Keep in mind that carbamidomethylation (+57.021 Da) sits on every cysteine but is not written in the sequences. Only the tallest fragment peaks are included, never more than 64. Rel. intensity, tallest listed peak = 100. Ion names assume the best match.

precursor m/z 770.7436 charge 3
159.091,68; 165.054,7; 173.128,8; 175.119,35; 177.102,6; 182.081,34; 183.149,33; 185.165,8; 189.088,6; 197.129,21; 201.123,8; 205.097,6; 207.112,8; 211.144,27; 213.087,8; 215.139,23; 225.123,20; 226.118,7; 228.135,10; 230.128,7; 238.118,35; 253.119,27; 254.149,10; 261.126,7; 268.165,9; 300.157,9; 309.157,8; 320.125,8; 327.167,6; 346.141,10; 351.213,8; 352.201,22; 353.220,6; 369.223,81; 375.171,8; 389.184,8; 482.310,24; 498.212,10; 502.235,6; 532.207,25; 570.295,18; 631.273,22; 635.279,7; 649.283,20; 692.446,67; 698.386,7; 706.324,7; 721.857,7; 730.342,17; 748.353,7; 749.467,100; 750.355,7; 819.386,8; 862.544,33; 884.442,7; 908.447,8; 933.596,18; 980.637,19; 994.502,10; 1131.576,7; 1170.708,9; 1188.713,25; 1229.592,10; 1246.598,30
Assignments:
m/z 749.467: y7
m/z 369.223: y3
m/z 692.446: y6
m/z 175.119: y1
m/z 183.149: internal PL-28
m/z 862.544: y8
m/z 211.144: internal PL
m/z 1188.713: y12
m/z 532.207: b5-18
m/z 482.310: y4
m/z 631.273: b6-18
m/z 352.201: y3-17
m/z 649.283: b6
m/z 933.596: y9
m/z 730.342: b7-18
m/z 228.135: internal IN
m/z 268.165: internal LGP
m/z 1170.708: y12-18
m/z 213.087: b2-18
m/z 320.125: internal GFD
m/z 375.171: internal M(ox)IN
m/z 351.213: y3-18
m/z 748.353: b7
m/z 261.126: internal M(ox)I
m/z 327.167: internal PGTA
m/z 177.102: internal GF-28
m/z 205.097: internal GF
Putative peptide: ETGFDVVM(ox)INPGTALGPLLPPR (fairly high, 90%)
Chemical formula: C104H168N26O31S
Theoretical neutral mass: 2309.2090 Da
Bonds covered: 10 of 21
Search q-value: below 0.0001
Observed mass: 2309.209 Da

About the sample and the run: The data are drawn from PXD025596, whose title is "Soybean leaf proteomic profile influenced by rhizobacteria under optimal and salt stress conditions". This one is from Glycine max. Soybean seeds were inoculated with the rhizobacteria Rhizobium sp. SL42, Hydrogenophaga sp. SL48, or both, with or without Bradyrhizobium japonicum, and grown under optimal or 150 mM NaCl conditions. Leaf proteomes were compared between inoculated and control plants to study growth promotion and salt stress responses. Conditions of this sample: material: leaf; setting: growth chamber, vermiculite; time: 28 days after planting. Digested with trypsin. Which instrument? Q Exactive HF.